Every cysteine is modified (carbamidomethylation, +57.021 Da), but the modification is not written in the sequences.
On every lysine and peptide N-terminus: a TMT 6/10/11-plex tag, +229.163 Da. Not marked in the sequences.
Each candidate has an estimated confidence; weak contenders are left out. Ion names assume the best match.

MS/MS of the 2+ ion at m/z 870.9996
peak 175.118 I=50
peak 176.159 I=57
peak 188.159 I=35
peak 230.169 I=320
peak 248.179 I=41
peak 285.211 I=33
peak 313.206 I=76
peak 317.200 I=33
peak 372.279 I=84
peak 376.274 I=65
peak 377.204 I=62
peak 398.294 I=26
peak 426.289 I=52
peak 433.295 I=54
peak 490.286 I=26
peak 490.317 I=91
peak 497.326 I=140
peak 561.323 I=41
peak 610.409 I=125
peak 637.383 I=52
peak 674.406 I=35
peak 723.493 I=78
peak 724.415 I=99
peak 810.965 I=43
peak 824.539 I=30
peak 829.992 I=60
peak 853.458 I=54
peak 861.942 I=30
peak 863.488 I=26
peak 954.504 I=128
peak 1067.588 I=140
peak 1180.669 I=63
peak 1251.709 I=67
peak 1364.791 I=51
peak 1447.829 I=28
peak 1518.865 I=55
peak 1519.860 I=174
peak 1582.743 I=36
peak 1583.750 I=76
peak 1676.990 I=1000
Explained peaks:
376.274,y1 +K
433.295,y2 +G
490.317,y3 +G
637.383,y4 +F
724.415,y5 +S
853.458,y6 +E
954.504,y7 +T
1067.588,y8 +L
1180.669,y9 +I
1251.709,y10 +A
1364.791,y11 +I
377.204,b1 +M[+15.9949]
490.286,b2 +I
561.323,b3 +A
674.406,b4 +I
426.289,b2-CH4SO
497.326,b3-CH4SO
610.409,b4-CH4SO
723.493,b5-CH4SO
824.539,b6-CH4SO
230.169,tag ion
Best hit: M[+15.9949]IAILTESFGGK, probability 99%
Formula: C73[13C]8H135N15[15N]2O22S; Matched intensity: 47%; Backbone bonds with an ion: 11 of 11; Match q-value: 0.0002

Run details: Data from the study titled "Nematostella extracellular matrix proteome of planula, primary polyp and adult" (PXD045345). The material is from Nematostella vectensis. Sample conditions: material: decellularized mesoglea (extracellular matrix). Digestion enzyme: trypsin. The spectra were recorded on Q Exactive.